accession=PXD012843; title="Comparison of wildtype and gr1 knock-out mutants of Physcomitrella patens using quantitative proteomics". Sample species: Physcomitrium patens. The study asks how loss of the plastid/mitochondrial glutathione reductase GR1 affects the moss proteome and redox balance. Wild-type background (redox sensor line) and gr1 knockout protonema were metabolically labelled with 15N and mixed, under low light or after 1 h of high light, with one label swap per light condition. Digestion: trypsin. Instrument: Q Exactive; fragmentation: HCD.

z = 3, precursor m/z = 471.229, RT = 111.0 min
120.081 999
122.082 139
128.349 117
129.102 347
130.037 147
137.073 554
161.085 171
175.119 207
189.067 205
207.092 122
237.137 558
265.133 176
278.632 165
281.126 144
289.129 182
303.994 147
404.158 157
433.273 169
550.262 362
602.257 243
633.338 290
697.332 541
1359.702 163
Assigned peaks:
m/z 175.119: y1 +R
m/z 550.262: y4 +DM[Oxidation]L
m/z 697.332: y5 +F
m/z 289.129: b2 +C[Carbamidomethyl]K
m/z 404.158: b3 +D
m/z 602.257: b5 +PT
m/z 120.081: imm(F)
Shortlist:
1) C[Carbamidomethyl]KDPTLFDM[Oxidation]LR (confidence 0.99)
Chemical formula: C60H98N16O19S2
Calculated monoisotopic mass: 1410.6636 Da
Backbone bonds with an ion: 6 of 10
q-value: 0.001
Source protein: Methyltransferase type 11 domain-containing protein (LOC112275691, A0A2K1IK52)
Neutral mass: 1410.665 Da
Stretches of unproven order: C1-K2, P4-T5, D8-L10